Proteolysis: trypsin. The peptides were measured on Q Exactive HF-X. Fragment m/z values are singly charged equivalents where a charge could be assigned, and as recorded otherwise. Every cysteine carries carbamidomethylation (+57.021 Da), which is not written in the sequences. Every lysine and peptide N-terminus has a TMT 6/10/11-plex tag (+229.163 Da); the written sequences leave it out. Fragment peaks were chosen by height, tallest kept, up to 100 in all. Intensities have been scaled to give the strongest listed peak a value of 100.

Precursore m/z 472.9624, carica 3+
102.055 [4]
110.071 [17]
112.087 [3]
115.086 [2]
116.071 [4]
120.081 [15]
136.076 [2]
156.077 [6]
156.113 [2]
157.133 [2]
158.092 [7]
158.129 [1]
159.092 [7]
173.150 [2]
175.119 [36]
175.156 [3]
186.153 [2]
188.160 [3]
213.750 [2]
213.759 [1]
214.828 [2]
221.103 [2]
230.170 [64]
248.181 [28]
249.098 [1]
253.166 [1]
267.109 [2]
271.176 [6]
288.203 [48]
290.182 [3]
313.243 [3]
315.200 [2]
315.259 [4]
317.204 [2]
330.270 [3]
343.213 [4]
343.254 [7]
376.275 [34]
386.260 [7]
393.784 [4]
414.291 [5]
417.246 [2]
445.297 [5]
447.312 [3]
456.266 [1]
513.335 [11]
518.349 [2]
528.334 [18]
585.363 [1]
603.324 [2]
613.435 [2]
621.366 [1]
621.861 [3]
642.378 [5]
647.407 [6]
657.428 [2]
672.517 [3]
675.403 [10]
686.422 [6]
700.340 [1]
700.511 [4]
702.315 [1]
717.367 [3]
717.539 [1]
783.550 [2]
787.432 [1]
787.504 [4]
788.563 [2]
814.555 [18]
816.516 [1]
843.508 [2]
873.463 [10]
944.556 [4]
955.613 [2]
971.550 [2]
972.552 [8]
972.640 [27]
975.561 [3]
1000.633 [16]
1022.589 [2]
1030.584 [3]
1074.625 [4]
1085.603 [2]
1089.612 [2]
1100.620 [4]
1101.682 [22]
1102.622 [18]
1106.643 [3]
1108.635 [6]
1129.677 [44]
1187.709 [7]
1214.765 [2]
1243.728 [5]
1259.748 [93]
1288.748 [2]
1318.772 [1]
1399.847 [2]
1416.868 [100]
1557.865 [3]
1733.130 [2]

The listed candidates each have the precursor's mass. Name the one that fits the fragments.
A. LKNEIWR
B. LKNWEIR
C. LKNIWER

The answer is B, LKNWEIR. Count of matched b and y ions: 7 for A, 11 for B and 7 for C.

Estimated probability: 99%
Peak labels:
102.06: imm. E
112.09: imm. R-NH3
158.09: y1-NH3
159.09: imm. W
175.12: y1
230.17: tag ion
271.18: y2-NH3
288.20: y2
315.26: a1
343.25: b1
417.25: y3
603.32: y4
672.52: a2
700.34: y5-NH3
700.51: b2
717.37: y5
787.43: internal KNWE
814.56: b3
972.64: a4
1000.63: b4
1074.63: y6
1101.68: a5
1129.68: b5
1416.87: p